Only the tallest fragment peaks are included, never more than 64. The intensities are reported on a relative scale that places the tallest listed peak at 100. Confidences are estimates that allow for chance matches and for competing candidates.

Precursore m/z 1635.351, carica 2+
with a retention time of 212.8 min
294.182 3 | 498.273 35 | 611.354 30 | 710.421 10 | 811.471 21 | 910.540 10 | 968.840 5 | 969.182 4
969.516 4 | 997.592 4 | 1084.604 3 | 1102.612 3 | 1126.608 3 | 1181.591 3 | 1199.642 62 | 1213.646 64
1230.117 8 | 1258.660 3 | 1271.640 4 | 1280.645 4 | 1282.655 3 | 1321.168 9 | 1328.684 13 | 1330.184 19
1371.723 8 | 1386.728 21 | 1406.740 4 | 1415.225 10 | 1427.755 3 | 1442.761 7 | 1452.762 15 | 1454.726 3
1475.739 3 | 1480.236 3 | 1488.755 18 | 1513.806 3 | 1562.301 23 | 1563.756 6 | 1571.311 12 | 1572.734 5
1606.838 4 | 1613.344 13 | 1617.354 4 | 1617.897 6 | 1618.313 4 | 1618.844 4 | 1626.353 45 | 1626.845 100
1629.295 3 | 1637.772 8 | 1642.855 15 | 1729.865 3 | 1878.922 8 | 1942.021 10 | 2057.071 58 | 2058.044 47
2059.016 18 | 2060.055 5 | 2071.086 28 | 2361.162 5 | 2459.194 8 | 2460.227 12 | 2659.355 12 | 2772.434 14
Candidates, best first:
* KRTGPAATTLSDTAAAESLVDSSEVTVIGFFK (almost certain, 99%)
Calculated monoisotopic mass: 3268.6827 Da; Explained intensity: 78%; From protein: Protein disulfide-isomerase (P4hb, P09103); Protein's organism: Mus musculus; Neutral mass: 3268.687 Da
What each peak is:
precursor-NH3++ 1626.845
y11 1213.646
b12 1199.642
b21 2057.071
precursor-H2O++ 1626.353
y4 498.273
b6 611.354
y20 2071.086
b31++ 1562.301
b28++ 1386.728
y7 811.471
b27++ 1330.184
b30++ 1488.755
b17 1642.855
b28 2772.434
y12 1328.684
b27 2659.355
y31++ 1571.311
y6 710.421
b29++ 1415.225
b20 1942.021
y8 910.540
b27-H2O++ 1321.168
b25++ 1230.117
b25 2459.194
b14 1371.723
b15 1442.761
b26-H2O++ 1271.640
b29-NH3++ 1406.740
b10 997.592
b26++ 1280.645
y13 1427.755
b18 1729.865
b13-H2O 1282.655
y10 1126.608
b11 1084.604
b16 1513.806
y2 294.182
b30-NH3++ 1480.236

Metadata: The sample material stems from Mus musculus. Conditions of this sample: material: primary hepatocytes; genotype: liver-specific Cluh knockout. The protease used was trypsin. The mass spectrometer used was Q Exactive, with HCD as the fragmentation method.